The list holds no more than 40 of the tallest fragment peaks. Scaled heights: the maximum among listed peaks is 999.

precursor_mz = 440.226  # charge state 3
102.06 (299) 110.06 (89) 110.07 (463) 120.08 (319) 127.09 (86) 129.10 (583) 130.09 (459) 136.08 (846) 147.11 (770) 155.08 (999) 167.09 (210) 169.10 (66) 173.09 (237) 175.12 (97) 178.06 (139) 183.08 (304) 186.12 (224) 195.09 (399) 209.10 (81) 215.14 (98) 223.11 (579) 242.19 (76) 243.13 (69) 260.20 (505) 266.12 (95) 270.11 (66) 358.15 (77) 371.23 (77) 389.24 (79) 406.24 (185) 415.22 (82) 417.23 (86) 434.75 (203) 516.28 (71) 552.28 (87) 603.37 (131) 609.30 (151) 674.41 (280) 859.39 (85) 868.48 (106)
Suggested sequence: EASYGHATLEIK (confidence 0.99)
Modified residues: none
Elemental formula: C58H91N15O20
Monoisotopic mass: 1317.6565 Da
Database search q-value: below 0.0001
Source protein: Purple acid phosphatase (PAP25, I1LZT0)
Protein positions: 416-427
Organism: Glycine max
Precursor neutral mass: 1317.656 Da
Peaks accounted for: y(1) (147.11), y(2) (260.20), y(3) (389.24), y(5) (603.37), y(6) (674.41), y(7)++ (406.24), y(8) (868.48), y(8)++ (434.75), y(9)++ (516.28), y(1)-H2O (129.10), y(1)-NH3 (130.09), y(2)-H2O (242.19), y(3)-H2O (371.23), b(2)-H2O (183.08), b(3)-H2O (270.11), a(1) (102.06), a(2) (173.09), internal GH-CO (167.09), internal GH (195.09), internal HA (209.10), internal TL (215.14), internal LE (243.13), internal GHA (266.12), internal YGH (358.15), internal ATLE (415.22), H immonium (110.07), Y immonium (136.08)

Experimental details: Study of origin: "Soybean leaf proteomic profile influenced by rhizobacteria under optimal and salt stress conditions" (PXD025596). Organism of origin: Glycine max. The sample: material: leaf; setting: growth chamber, vermiculite; time: 28 days after planting. The digesting enzyme was trypsin. MS instrument: Q Exactive HF.